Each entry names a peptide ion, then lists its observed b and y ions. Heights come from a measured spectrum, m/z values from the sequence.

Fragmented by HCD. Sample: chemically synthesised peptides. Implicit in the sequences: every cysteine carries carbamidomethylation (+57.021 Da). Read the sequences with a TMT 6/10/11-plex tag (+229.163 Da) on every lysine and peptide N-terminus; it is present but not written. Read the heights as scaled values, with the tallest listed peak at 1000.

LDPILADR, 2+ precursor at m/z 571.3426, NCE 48
175.119; 1000 (y1+)
290.146; 80 (y2+)
343.254; 240 (b1+)
361.183; 80 (y3+)
458.281; 850 (b2+)
474.267; 70 (y4+)
555.334; 310 (b3+)
668.418; 220 (b4+)
684.404; 980 (y6+)
781.502; 40 (b5+)

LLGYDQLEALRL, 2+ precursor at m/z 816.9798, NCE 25
288.203; 80 (y2+)
343.254; 760 (b1+)
401.287; 40 (y3+)
456.338; 500 (b2+)
472.324; 480 (y4+)
513.360; 100 (b3+)
601.367; 50 (y5+)
676.423; 90 (b4+)
751.432; 560 (b11++)
791.450; 1000 (b5+)
842.509; 920 (y7+)
919.509; 70 (b6+)
957.536; 60 (y8+)
1032.593; 60 (b7+)
1120.600; 50 (y9+)
1161.635; 200 (b8+)
1177.621; 260 (y10+)
1232.672; 70 (b9+)
1290.705; 300 (y11+)
1345.756; 40 (b10+)

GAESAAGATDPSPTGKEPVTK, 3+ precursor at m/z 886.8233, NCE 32
287.192; 20 (b1+)
358.229; 30 (b2+)
376.276; 50 (y1+)
477.323; 50 (y2+)
487.271; 70 (b3+)
574.303; 40 (b4+)
580.376; 20 (y6++)
608.887; 50 (y7++)
645.341; 70 (b5+)
673.445; 160 (y4+)
707.937; 200 (y9++)
716.378; 70 (b6+)
751.453; 20 (y10++)
773.399; 40 (b7+)
799.980; 1000 (y11++)
802.487; 40 (y5+)
844.436; 50 (b8+)
857.493; 30 (y12++)
908.017; 20 (y13++)
928.991; 30 (b16++)
945.484; 20 (b9+)
972.046; 20 (y15++)
993.513; 70 (b17++)
1007.565; 20 (y16++)
1060.511; 360 (b10+)
1086.599; 10 (y18++)
1244.596; 20 (b12+)
1414.867; 10 (y9+)
1598.952; 10 (y11+)

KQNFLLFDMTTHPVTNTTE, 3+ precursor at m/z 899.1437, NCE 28
148.060; 40 (y1+)
249.108; 20 (y2+)
415.268; 10 (b3++)
488.803; 30 (b4++)
545.345; 60 (b5++)
601.887; 60 (b6++)
675.421; 30 (b7++)
732.934; 70 (b8++)
761.368; 70 (y7+)
798.455; 20 (b9++)
848.978; 20 (b10++)
899.502; 1000 (b11++)
968.032; 40 (b12++)